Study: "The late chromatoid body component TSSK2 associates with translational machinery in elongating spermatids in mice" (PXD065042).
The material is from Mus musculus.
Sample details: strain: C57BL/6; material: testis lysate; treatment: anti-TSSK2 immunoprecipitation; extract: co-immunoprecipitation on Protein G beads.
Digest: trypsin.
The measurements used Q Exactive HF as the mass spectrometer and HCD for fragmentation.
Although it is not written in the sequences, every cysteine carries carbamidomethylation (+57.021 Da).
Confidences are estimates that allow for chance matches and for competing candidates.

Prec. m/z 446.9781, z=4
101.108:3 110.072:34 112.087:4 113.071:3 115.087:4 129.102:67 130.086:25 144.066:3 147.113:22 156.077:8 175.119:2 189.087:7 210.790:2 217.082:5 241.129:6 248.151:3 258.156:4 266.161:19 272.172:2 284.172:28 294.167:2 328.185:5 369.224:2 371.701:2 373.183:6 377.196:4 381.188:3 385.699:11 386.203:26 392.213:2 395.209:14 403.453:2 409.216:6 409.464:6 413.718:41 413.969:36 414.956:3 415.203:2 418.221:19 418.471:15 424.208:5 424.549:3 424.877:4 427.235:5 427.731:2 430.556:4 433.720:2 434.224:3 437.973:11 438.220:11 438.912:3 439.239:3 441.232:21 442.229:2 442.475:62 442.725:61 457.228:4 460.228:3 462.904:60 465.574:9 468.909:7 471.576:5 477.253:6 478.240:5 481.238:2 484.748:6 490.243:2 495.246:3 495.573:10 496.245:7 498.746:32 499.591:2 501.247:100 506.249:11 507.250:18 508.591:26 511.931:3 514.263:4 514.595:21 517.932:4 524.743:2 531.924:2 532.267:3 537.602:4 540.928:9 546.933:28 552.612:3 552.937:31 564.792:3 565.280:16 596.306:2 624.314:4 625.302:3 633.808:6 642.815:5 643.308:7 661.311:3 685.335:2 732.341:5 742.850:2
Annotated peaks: 147.113 -> y1 +K; 284.172 -> y2 +H; 395.209 -> y6++; 471.576 -> y12+++; 418.221 -> y14++++ +TR; 217.082 -> b2 +DT; 373.183 -> b3 +R; 385.699 -> b7++; 434.224 -> b8++ +P; 498.746 -> b9++ +E; 430.556 -> b11+++ +HR; 462.904 -> b12+++ +P; 501.247 -> b13+++ +D; 546.933 -> b14+++ +H; 129.102 -> y1-H2O; 130.086 -> y1-NH3; 266.161 -> y2-H2O; 381.188 -> y3-H2O; 478.240 -> y4-H2O; 386.203 -> y6-H2O++; 685.335 -> b12-NH3++; 742.850 -> b13-NH3++; 189.087 -> a2; 442.475 -> precursor-H2O++++; 442.725 -> precursor-NH3++++; 258.156 -> internal-TR; 294.167 -> internal-HR; 506.249 -> internal-HRPD; 624.314 -> internal-PGSRPE; 732.341 -> internal-PEHRPD; 101.108 -> Imm-K; 110.072 -> Imm-H; 112.087 -> Imm-R-NH3; 418.471 -> y14++++ isotope
Match: DTRPGSRPEHRPDHK [almost certain, 99%]
PTMs: none | Molecular formula: C73H117N29O24 | Calculated mass: 1783.8826 Da | Matched intensity: 61% | Bonds covered: 10 of 14 | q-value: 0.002